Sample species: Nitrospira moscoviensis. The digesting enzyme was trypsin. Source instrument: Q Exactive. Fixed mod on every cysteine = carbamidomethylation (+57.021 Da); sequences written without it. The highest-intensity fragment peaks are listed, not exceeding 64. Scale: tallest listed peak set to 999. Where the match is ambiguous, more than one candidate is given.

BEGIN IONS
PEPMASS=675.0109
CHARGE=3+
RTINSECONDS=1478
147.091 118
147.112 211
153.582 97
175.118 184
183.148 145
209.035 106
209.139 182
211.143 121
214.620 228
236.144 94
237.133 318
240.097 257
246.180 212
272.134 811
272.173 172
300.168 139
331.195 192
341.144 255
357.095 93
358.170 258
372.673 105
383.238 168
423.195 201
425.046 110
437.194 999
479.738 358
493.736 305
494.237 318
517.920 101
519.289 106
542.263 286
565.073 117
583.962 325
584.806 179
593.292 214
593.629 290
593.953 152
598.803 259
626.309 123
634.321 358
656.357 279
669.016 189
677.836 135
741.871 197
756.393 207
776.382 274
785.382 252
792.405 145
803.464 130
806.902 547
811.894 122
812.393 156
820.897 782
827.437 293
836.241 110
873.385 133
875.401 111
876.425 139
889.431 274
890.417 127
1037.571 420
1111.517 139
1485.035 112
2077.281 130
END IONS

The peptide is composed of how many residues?
Peptide length = 18 residues.

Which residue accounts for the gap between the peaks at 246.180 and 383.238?
Observed difference: 137.058. Matching residue: histidine (H). Residue mass: 137.059.

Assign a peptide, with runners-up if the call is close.
RRDDNSELPLASQSAHVK
Estimated probability: 0.99

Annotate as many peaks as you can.
147.112 [y1]; 246.180 [y2]; 383.238 [y3]; 756.393 [y7]; 827.437 [y8]; 1037.571 [y10]; 519.289 [y10^2]; 214.620 [b3^2]; 272.134 [b4^2]; 372.673 [b6^2]; 873.385 [b7]; 437.194 [b7^2]; 493.736 [b8^2]; 542.263 [b9^2]; 598.803 [b10^2]; 634.321 [b11^2]; 677.836 [b12^2]; 741.871 [b13^2]; 785.382 [b14^2]; 820.897 [b15^2]; 889.431 [b16^2]; 776.382 [b14-H2O^2]; 811.894 [b15-H2O^2]; 812.393 [b15-NH3^2]; 669.016 [prec-H2O^3]; 183.148 [int(LP-CO)]; 209.139 [int(HV-CO)]; 211.143 [int(LP)]; 237.133 [int(HV)]; 494.237 [b8^2 iso1]